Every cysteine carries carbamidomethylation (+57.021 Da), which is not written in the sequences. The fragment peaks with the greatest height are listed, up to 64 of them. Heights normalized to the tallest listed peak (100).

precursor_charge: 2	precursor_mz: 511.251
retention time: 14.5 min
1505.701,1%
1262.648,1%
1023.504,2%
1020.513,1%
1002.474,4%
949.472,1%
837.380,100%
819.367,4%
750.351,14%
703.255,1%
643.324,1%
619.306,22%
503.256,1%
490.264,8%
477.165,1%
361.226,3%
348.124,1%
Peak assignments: 361.23 [y3 +VSR] | 490.26 [y4 +E] | 619.31 [y5 +E] | 750.35 [y6 +M] | 837.38 [y7 +S] | 819.37 [y7-H2O] | 348.12 [internal SME] | 477.17 [internal SMEE]
Top hit: AISMEEVSR
Probability correct: 99%
Chemical formula: C41H72N12O16S
Order taken from the database: A1-I2, V7-R9

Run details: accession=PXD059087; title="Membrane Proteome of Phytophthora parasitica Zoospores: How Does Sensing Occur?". In terms of species, the sample is from Phytophthora nicotianae. The study asks which membrane proteins of Phytophthora parasitica zoospores could mediate environmental sensing, and whether they are polarized between flagella and cell body. Flagella and cell bodies were separated by vortexing, enriched for membrane proteins, gel-fractionated into bands and analysed by label-free LC-MS/MS in four biological replicates per fraction. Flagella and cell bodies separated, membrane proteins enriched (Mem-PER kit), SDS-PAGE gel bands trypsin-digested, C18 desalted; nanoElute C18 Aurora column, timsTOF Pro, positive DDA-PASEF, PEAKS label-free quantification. Recorded for this sample: material: zoospore flagella membrane fraction; time: zoospore stage; medium: V8 liquid medium, then 2% water agar for 7 days, zoospores released in water; extract: membrane-enriched (Mem-PER), SDS-PAGE gel band in-gel tryptic digest. Proteins were proteolysed with trypsin. Acquisition was done on timsTOF Pro.